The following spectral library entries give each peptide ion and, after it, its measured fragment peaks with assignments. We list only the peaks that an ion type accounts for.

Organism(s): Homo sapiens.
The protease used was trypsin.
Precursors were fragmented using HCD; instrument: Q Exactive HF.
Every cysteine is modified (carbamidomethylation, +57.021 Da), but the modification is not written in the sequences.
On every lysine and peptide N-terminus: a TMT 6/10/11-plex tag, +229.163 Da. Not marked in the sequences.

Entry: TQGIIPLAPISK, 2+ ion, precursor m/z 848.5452
[230.171,100] "whole tag"
[629.382,94] "b4"
[673.445,80] "y4"
[516.298,70] "b3"
[601.388,61] "a4"
[742.467,57] "b5"
[954.619,52] "y7"
[376.276,42] "y1"
[463.308,38] "y2"
[744.482,26] "y5"
[459.277,20] "b2"
[331.218,19] "b1"
[282.181,14] "PLA internal"
[183.149,13] "IP-CO internal"
[211.144,13] "IP internal"
[714.472,11] "a5"
[1023.642,10] "b8"
[952.604,9] "b7"
[576.392,9] "y3"
[303.223,8] "a1"
[1067.703,7] "y8"
[299.172,7] "QGI internal"
[488.304,6] "a3"
[431.282,5] "a2"
[924.609,5] "a7"
[857.566,5] "y6"
[169.097,4] "AP internal"
[839.515,3] "b6"
[445.298,3] "y2-H2O"
[441.266,3] "b2-H2O"
[379.234,3] "PLAP internal"
Probability: 0.99

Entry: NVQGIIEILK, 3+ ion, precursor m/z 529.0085
[628.362,100] "b4"
[376.276,64] "y1"
[489.360,62] "y2"
[741.446,49] "b5"
[571.341,35] "b3"
[230.170,31] "whole tag"
[443.282,23] "b2"
[602.444,21] "y3"
[713.449,21] "a5"
[344.213,19] "b1"
[731.486,15] "y4"
[243.134,12] "IE internal"
[215.139,12] "IE-CO internal"
[983.573,11] "b7"
[854.530,11] "b6"
[415.286,10] "a2"
[844.571,4] "y5"
[600.367,4] "a4"
[543.346,4] "a3"
[611.336,4] "b4-NH3"
[713.477,3] "y4-H2O"
[316.219,2] "a1"
[724.418,2] "b5-NH3"
[955.578,2] "a7"
[826.535,2] "a6"
[359.249,2] "y1-NH3"
Probability: 0.99

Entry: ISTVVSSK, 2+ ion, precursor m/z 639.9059
[230.170,100] "whole tag"
[550.340,27] "y3"
[649.408,22] "y4"
[630.402,21] "b4"
[343.254,19] "b1"
[531.334,18] "b3"
[315.259,17] "a1"
[936.557,16] "y7"
[430.286,13] "b2"
[376.276,13] "y1"
[463.308,11] "y2"
[729.471,9] "b5"
[602.408,9] "a4"
[748.477,8] "y5"
[849.524,6] "y6"
[503.339,5] "a3"
[816.502,5] "b6"
[513.324,5] "b3-H2O"
[270.145,4] "STV-H2O internal"
[701.477,3] "a5"
[903.540,3] "b7"
[402.291,2] "a2"
[288.155,2] "STV internal"
[918.546,1] "y7-H2O"
[612.392,1] "b4-H2O"
[875.541,1] "a7"
Probability: 0.99